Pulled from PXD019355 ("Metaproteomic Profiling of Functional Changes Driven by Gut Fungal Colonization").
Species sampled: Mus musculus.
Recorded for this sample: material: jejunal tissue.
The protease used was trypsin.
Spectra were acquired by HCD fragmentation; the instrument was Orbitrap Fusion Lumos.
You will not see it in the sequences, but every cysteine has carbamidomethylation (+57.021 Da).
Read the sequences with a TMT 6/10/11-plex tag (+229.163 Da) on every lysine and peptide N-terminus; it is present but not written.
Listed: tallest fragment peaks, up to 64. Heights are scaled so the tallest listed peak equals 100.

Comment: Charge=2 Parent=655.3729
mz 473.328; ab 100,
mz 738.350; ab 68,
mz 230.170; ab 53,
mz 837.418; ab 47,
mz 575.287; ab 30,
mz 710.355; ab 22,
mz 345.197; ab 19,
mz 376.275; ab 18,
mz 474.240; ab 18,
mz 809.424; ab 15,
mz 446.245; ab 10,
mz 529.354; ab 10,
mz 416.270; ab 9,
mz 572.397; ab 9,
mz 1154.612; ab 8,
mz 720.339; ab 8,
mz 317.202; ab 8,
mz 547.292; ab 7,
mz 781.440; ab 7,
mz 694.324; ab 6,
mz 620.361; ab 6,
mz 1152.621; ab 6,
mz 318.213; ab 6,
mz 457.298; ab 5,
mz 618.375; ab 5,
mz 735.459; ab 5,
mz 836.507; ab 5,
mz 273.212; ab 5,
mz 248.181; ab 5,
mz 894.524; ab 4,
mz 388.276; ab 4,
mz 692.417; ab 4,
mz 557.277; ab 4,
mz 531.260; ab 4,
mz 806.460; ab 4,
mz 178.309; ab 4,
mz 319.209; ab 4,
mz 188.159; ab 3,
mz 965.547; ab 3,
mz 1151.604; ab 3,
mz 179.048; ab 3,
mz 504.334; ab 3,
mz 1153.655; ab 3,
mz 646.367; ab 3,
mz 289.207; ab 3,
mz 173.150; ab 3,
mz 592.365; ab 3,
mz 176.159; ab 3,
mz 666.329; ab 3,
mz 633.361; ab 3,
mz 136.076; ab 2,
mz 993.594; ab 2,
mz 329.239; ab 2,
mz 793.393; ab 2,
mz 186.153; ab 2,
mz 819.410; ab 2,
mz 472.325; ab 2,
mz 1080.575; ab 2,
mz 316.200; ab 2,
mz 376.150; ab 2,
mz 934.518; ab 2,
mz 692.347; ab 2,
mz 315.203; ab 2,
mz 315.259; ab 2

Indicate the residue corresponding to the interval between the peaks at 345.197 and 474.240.
The interval measures 129.043 and matches glutamate (E), residue mass 129.043.

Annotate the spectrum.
{"376.275": "y1 +K", "473.328": "y2 +P", "572.397": "y3 +V", "735.459": "y4 +Y", "836.507": "y5 +T", "965.547": "y6 +E", "345.197": "b1 +D", "474.240": "b2 +E", "575.287": "b3 +T", "738.350": "b4 +Y", "837.418": "b5 +V", "557.277": "b3-H2O", "720.339": "b4-H2O", "819.410": "b5-H2O", "317.202": "a1", "446.245": "a2", "547.292": "a3", "710.355": "a4", "809.424": "a5", "646.367": "precursor-H2O^2", "136.076": "Y immonium", "230.170": "tag ion"}

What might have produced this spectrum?
1. DETYVPK | 99%

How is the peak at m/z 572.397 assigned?
m/z 572.397 is due to y3, that is, the last 3 residues (VPK), charge 1+.

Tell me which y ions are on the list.
y1, y2, y3, y4, y5 and y6.